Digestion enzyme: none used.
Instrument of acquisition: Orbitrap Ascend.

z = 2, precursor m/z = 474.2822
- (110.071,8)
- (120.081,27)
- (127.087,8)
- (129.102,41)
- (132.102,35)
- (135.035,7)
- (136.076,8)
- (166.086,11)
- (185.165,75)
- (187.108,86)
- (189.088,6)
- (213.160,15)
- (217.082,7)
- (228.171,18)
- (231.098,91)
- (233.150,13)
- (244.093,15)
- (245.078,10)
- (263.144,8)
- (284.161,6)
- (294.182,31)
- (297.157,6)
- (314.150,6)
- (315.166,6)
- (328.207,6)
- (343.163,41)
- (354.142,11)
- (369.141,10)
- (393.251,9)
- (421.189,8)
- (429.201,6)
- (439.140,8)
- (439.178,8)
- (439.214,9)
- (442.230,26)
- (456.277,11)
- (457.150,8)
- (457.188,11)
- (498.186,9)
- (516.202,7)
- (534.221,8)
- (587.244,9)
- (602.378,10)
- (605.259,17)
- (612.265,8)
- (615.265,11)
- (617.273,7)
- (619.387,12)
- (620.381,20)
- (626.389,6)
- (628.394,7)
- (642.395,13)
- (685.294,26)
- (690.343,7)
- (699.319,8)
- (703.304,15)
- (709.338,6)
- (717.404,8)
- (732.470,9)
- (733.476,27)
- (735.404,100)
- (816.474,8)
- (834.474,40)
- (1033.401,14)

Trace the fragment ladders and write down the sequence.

The precursor at m/z 474.2822, charge 2+, has a neutral mass of 946.550 Da.

y series, read from the C-terminus, starting from water plus a proton (19.018):
y1 166.086: +147.068 = F
y2 294.182: +128.096 = K
y3 393.251: +99.069 = V
y? 620.381: +227.130 = a gap, perhaps A + R, or L/I + N, or Q + V
y? 735.404: +115.023 = D
y? 834.474: +99.070 = V
MH+ exceeds the last y ion by 113.08, corresponding to L/I

These steps get as far as LVD[227.130]VKF, leaving the gaps open. L is written for L/I.

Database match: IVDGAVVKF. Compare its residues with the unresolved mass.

227.130: GAV, 227.127 by calculation
Calculated mass 946.549 Da; observed 946.550 Da.

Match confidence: 99%
Annotation: 120.08 -> immonium F, 166.09 -> y1+, 185.17 -> a2+, 213.16 -> b2+, 244.09 -> internal DGA, 294.18 -> y2+, 343.16 -> internal VDGA, 393.25 -> y3+, 620.38 -> y6+, 735.40 -> y7+, 834.47 -> y8+